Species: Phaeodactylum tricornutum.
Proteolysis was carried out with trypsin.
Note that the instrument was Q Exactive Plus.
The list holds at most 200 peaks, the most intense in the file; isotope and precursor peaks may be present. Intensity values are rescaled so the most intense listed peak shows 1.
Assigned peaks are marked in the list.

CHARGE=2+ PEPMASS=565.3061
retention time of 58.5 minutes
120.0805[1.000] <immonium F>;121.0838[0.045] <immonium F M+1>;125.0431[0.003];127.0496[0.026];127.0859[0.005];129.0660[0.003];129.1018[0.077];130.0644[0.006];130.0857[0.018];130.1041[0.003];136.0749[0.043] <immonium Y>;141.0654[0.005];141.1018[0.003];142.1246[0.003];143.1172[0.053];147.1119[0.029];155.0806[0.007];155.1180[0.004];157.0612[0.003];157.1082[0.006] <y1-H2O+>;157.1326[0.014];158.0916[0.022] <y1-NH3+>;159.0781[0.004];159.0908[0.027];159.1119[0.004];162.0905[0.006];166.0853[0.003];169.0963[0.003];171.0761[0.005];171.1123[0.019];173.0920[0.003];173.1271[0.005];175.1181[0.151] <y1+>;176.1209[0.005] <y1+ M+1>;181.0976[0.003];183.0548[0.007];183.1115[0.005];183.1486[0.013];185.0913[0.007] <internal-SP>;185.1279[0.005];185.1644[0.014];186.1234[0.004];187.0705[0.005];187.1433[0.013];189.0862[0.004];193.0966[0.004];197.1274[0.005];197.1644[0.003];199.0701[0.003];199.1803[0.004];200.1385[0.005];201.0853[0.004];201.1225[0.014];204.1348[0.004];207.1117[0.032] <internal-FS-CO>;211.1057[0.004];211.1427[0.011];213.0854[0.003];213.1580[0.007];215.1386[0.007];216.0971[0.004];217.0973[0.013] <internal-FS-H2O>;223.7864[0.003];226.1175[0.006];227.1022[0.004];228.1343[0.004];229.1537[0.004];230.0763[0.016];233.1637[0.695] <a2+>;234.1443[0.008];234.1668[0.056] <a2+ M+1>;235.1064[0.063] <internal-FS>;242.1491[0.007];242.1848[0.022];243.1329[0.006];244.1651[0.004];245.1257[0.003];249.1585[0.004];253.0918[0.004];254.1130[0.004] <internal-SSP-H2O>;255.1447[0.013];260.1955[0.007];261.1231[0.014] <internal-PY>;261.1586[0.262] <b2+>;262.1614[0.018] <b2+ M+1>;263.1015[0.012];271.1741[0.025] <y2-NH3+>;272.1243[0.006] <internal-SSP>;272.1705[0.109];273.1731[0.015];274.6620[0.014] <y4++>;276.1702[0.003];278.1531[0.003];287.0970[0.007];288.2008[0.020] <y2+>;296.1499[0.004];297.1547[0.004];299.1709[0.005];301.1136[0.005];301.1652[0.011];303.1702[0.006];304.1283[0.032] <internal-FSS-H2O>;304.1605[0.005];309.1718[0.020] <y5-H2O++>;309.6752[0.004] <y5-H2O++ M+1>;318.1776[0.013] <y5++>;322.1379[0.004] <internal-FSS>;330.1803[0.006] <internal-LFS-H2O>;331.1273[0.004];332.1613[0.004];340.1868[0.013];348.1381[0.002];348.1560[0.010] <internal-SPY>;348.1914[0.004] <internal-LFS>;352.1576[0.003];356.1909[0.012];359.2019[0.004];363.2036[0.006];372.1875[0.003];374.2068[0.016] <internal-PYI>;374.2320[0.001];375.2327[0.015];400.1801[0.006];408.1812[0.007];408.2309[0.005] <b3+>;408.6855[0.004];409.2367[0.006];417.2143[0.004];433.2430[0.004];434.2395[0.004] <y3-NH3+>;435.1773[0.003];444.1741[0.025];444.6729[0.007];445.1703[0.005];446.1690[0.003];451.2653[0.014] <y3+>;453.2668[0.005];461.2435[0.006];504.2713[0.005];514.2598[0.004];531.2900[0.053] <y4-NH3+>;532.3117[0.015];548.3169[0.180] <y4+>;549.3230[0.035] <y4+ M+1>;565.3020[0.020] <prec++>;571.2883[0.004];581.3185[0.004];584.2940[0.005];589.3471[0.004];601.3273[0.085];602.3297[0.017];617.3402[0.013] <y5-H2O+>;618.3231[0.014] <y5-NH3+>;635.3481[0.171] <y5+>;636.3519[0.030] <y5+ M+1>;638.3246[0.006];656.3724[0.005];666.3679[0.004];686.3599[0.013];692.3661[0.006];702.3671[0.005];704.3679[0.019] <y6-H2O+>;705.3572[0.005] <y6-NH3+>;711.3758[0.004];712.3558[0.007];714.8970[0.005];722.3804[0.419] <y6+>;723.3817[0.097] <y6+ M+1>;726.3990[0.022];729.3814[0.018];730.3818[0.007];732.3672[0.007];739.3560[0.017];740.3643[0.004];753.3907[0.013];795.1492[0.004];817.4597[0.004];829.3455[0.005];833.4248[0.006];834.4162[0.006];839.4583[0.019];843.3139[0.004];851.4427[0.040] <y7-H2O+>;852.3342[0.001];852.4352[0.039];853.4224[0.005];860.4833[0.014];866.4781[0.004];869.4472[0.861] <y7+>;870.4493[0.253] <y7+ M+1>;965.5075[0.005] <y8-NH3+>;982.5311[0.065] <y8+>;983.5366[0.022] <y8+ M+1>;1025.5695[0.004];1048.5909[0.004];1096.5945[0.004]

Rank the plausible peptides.
FLFSSPYIR
Assignment confidence: 99%

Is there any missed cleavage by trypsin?
Zero missed sites.